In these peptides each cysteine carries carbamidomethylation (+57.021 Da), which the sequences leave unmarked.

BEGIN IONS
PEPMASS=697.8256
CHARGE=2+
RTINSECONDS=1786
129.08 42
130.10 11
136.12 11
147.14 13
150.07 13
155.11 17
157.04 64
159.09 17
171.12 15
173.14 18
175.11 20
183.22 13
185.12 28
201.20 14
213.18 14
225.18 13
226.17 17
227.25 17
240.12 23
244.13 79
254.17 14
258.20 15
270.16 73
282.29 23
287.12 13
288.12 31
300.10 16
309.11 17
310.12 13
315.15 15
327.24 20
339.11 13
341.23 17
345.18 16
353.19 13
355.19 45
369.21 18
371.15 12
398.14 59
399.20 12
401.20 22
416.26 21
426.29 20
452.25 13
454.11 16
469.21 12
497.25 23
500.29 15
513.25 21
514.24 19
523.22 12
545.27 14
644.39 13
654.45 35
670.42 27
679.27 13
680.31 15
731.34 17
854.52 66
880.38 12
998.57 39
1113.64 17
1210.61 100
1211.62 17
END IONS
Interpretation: AGDATVASEKESVM 0.85
Theoretical neutral mass: 1393.6395 Da
Species: Homo sapiens
Measured neutral mass: 1393.637 Da
Order taken from the database: A1-G2, A7-V13
Fragment annotation: 129.08 = b2, 150.07 = y1, 226.17 = b3-18, 244.13 = b3, 287.12 = a4, 315.15 = b4, 398.14 = b5-18, 399.20 = b5-18+i, 416.26 = b5, 497.25 = b6-18, 880.38 = y8

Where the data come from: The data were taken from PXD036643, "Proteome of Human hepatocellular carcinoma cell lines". Sample source (organism): Homo sapiens. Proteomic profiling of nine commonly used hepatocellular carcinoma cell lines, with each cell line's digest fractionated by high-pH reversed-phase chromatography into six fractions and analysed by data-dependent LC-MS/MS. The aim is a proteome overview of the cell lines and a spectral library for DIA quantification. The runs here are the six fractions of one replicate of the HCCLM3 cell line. The sample: run type: fraction series; strain: HCCLM3; material: cultured cells; health: hepatocellular carcinoma; medium: DMEM with 10% fetal bovine serum; extract: whole-cell lysate tryptic peptides, high-pH reversed-phase fractionated; fraction: 1. Proteins were proteolysed with trypsin. Precursors were fragmented using HCD; instrument: Q Exactive HF. The fragment scans are low resolution (about ±0.5 m/z).